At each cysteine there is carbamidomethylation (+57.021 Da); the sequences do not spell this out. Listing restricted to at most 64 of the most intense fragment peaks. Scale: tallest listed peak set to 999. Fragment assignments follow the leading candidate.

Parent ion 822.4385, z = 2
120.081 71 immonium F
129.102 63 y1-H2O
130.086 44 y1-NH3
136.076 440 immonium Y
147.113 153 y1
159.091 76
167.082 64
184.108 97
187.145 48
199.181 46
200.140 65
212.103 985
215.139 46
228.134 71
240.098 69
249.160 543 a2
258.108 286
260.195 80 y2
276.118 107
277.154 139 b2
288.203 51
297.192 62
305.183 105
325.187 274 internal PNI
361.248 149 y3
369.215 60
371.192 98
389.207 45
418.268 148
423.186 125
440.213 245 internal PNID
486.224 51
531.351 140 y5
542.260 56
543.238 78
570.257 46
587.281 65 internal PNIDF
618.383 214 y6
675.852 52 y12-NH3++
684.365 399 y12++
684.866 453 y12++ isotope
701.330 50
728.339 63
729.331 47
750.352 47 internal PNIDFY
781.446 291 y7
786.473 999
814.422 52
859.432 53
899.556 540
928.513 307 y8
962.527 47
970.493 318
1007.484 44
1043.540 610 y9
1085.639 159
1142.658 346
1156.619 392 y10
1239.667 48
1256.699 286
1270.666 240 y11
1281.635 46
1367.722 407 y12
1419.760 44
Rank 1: LYPNIDFYSGITLK
Assignment confidence: 99%
Chemical formula: C79H118N16O22; Calculated monoisotopic mass: 1642.8607 Da; Precursor mass error: +1.1 ppm; Measured neutral mass: 1642.862 Da

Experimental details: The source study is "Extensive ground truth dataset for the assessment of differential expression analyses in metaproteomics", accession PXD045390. Digestion was done with trypsin. Fragmentation was carried out by HCD, with Orbitrap Exploris 480 as the instrument.